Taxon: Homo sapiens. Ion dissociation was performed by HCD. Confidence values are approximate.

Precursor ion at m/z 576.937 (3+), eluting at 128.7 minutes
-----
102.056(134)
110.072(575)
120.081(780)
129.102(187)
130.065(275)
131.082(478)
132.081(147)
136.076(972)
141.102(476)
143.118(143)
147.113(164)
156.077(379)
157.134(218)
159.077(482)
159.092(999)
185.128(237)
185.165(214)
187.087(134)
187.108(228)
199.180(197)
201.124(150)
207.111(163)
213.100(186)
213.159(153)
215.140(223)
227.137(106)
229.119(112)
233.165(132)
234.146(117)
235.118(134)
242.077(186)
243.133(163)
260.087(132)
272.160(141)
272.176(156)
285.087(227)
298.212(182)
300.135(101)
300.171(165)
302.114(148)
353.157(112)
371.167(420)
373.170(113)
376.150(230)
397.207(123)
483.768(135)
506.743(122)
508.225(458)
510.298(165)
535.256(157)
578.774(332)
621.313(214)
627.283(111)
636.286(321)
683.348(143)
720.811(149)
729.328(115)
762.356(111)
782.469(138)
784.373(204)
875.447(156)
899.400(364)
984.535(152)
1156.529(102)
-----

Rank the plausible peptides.
SALWDSGLDYLHGTGH
Reliability: 99%

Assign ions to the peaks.
* 159.092 = W immonium
* 136.076 = Y immonium
* 110.072 = H immonium
* 159.077 = b2
* 131.082 = a2
* 508.225 = y5
* 371.167 = y4
* 156.077 = y1
* 899.400 = y8
* 578.774 = y11^2+
* 636.286 = y12^2+
* 185.128 = internal-AL
* 157.134 = internal-AL-CO
* 621.313 = y6
* 784.373 = y7
* 213.100 = y2
* 242.077 = internal-DSG-H2O
* 300.171 = internal-LW
* 535.256 = y10^2+
* 272.176 = internal-LW-CO
* 201.124 = internal-LD-CO
* 302.114 = internal-WD
* 272.160 = b3
* 260.087 = internal-DSG
* 506.743 = y9^2+
* 729.328 = y13^2+
* 373.170 = internal-DSGL
* 229.119 = internal-LD
* 353.157 = y4-H2O
* 627.283 = y12-H2O^2+
* 1156.529 = y11

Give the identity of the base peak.
m/z: 159.092 | Ion: W immonium | Description: the immonium ion of tryptophan

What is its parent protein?
Xaa-Pro aminopeptidase 1 (XPNPEP1, Q9NQW7), residues 474 to 489.